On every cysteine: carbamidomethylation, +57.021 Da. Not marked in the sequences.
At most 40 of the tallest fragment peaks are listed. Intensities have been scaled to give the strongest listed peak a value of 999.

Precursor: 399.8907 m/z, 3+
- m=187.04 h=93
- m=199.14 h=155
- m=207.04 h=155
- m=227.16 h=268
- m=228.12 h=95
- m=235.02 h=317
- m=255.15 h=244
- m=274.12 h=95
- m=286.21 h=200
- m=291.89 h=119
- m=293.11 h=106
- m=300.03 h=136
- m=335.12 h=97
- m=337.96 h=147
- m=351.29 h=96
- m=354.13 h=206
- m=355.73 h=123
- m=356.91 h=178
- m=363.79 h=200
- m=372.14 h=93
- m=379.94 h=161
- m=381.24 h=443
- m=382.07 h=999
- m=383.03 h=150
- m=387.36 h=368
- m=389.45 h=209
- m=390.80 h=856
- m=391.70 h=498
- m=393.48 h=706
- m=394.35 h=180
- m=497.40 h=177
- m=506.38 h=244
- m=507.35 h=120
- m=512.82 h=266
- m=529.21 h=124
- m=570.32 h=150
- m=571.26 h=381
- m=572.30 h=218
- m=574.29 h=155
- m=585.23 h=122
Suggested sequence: ADPAAATAGVVVR (confidence 90%)
Calculated monoisotopic mass: 1196.6513 Da | Mass error: -0.9 ppm | Share of listed intensity explained: 10% | Observed mass: 1196.650 Da | Order not shown by the fragments: A1-D2, P3-A6, T7-A8, V12-R13
Annotation: y2 at 274.12; y5 at 529.21; y7^2+ at 351.29; y11^2+ at 506.38; b2 at 187.04; b8^2+ at 335.12; b9^2+ at 363.79

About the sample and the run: The protein sample was treated with trypsin for digestion. The technique used to fragment the peptides was CID. The fragment scans are low resolution (about ±0.5 m/z).